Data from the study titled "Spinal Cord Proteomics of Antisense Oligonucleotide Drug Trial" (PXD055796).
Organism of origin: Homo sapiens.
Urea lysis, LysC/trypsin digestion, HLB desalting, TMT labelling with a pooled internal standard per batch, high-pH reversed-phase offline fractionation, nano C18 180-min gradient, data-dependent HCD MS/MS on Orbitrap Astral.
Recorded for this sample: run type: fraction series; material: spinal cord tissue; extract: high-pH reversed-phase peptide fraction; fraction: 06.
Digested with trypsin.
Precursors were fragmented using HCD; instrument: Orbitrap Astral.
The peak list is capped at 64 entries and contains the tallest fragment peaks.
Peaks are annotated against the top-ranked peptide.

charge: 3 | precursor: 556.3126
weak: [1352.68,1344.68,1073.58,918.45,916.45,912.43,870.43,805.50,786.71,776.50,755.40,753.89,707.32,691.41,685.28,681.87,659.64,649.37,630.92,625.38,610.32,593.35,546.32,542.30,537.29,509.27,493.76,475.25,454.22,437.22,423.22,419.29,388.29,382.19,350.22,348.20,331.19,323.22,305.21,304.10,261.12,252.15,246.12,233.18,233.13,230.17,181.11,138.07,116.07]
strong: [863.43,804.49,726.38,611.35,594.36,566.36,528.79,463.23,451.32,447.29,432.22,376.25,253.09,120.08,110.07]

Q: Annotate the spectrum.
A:
* 451.32 = y1 +K(tmtpro)
* 611.35 = y2 +C(cam)
* 726.38 = y3 +D
* 863.43 = y4 +H
* 432.22 = y4++
* 537.29 = y6++ +PL
* 376.25 = b1 +(tmtpro)-A
* 447.29 = b2 +A
* 594.36 = b3 +F
* 691.41 = b4 +P
* 804.49 = b5 +L
* 528.79 = b7++ +HD
* 423.22 = y4-H2O++
* 419.29 = a2
* 566.36 = a3
* 776.50 = a5
* 253.09 = int(HD)
* 348.20 = int(PLH)
* 463.23 = int(PLHD)
* 110.07 = imm H
* 120.08 = imm F
* 305.21 = tag ion

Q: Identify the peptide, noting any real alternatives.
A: (tmtpro)-AAFPLHDC(cam)K(tmtpro)
Match confidence: near certain